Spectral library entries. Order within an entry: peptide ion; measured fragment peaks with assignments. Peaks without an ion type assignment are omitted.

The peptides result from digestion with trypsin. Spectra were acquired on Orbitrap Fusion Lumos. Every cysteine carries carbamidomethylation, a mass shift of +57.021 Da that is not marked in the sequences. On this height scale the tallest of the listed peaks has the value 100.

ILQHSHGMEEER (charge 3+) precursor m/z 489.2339
[110.07 67][imm(H)] [158.09 16][y1-NH3] [175.12 91][y1] [199.18 65][a2] [227.18 13][b2] [304.16 43][y2]
[433.20 18][y3] [444.19 24][y7++] [562.25 18][y4] [611.25 32][y10-H2O++] [611.75 70][y10-NH3++] [750.31 95][y6]
[887.37 59][y7] [974.40 100][y8] [1093.45 29][y9-H2O] [1111.45 76][y9] [1352.59 67][y11]
P(correct): 99%

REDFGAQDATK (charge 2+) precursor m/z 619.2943
[129.10 23][y1-H2O] [129.11 3][a1] [130.09 14][y1-NH3] [147.11 27][y1] [173.09 2][int AT] [230.15 7][y2-H2O]
[244.09 7][int QD] [248.16 24][y2] [286.15 3][b2] [315.13 2][int AQD] [319.20 19][y3] [338.65 6][b6++]
[401.18 20][b3] [402.68 4][b7++] [434.22 6][y4] [451.69 2][b8-NH3++] [546.24 3][b10++] [548.25 4][b4]
[605.26 18][b5] [648.31 4][a6] [676.30 29][b6] [776.36 4][a7] [804.37 10][b7] [837.40 8][y8]
[902.36 9][b8-NH3] [919.39 100][b8] [962.43 3][a9] [990.42 35][b9] [1063.47 9][y10-H2O] [1073.45 9][b10-H2O]
[1091.47 12][b10]
P(correct): 99%

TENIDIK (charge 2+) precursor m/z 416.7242
[102.05 7][imm(E)] [129.10 35][y1-H2O] [130.09 19][y1-NH3] [147.11 50][y1] [200.14 26][int NI-CO] [201.12 10][int ID-CO]
[203.10 100][a2] [213.09 7][b2-H2O] [226.08 3][int EN-H2O] [228.13 37][int NI] [229.12 7][int ID] [231.10 40][b2]
[242.19 10][y2-H2O] [244.09 8][int EN] [260.20 90][y2] [343.16 54][int NID] [345.14 8][b3] [357.21 5][y3-H2O]
[358.20 3][y3-NH3] [375.22 34][y3] [456.24 4][int NIDI] [472.21 7][int ENID] [488.31 14][y4] [555.24 3][b5-H2O]
[585.32 8][y5-NH3] [602.35 58][y5] [713.38 4][y6-H2O] [714.37 4][y6-NH3] [731.39 21][y6]
P(correct): 99%

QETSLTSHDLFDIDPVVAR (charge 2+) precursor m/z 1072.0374
[110.07 3][imm(H)] [169.13 1][int PV-CO] [175.12 6][y1] [197.13 2][int PV] [225.10 1][int SH] [230.11 2][a2]
[240.10 2][b2-H2O] [241.08 1][b2-NH3] [246.16 3][y2] [253.09 2][int HD] [258.11 4][b2] [296.20 2][int PVV]
[328.20 2][y3-NH3] [340.12 2][int SHD] [341.14 2][b3-H2O] [342.13 2][b3-NH3] [345.23 2][y3] [359.16 2][b3]
[428.18 2][b4-H2O] [429.16 2][b4-NH3] [441.17 2][int TSHD] [446.19 1][b4] [524.32 3][y5-NH3] [541.34 100][y5]
[642.31 1][b6-H2O] [643.30 2][b6-NH3] [656.37 5][y6] [769.45 9][y7] [867.39 1][b8-NH3] [884.49 4][y8]
[981.42 2][b9-H2O] [982.41 7][b9-NH3] [999.45 1][b9] [1031.55 6][y9] [1063.03 2][p-H2O++] [1095.50 3][b10-NH3]
[1144.64 10][y10] [1259.66 15][y11] [1357.59 2][b12-NH3] [1396.72 11][y12] [1483.75 10][y13]
P(correct): 99%